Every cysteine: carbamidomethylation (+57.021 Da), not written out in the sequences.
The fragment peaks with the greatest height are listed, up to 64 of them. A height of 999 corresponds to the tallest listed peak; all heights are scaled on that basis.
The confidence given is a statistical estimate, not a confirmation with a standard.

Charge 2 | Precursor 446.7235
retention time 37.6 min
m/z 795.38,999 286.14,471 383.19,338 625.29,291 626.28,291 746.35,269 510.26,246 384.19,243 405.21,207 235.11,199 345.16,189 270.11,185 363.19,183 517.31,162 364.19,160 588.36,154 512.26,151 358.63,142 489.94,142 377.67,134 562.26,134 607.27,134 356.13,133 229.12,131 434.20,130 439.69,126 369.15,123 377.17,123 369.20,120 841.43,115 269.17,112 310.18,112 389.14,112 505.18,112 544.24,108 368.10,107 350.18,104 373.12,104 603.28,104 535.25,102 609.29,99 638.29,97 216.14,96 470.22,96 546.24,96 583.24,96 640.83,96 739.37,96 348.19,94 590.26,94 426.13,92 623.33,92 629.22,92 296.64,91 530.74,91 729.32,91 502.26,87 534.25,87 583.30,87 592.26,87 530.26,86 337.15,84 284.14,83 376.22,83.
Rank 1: PGLDFESK
P(correct): 95%
Mods: none; Chemical formula: C40H61N9O14; Calculated monoisotopic mass: 891.4338 Da; Matched intensity: 29%; From protein: Radical SAM superfamily protein (CCNA_01391, A0A0H3C991); Taxon: Caulobacter vibrioides; Precursor neutral mass: 891.432 Da; Termini: one end was not made by the enzyme; Order not fixed by the main ion series: G2-L3, E6-S7
Assigned peaks: 216.14: y2-H2O; 363.19: y3; 383.19: b4; 510.26: y4; 512.26: b5-H2O; 530.26: b5; 607.27: y5-H2O; 625.29: y5; 746.35: b7; 795.38: y7

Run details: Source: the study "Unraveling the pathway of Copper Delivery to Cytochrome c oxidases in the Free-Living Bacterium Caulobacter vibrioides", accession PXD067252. The sample material stems from Caulobacter vibrioides NA1000. Sample details: strain: NA1000; material: whole cells. Protein digestion was performed with trypsin. The instrument in this experiment was timsTOF Pro.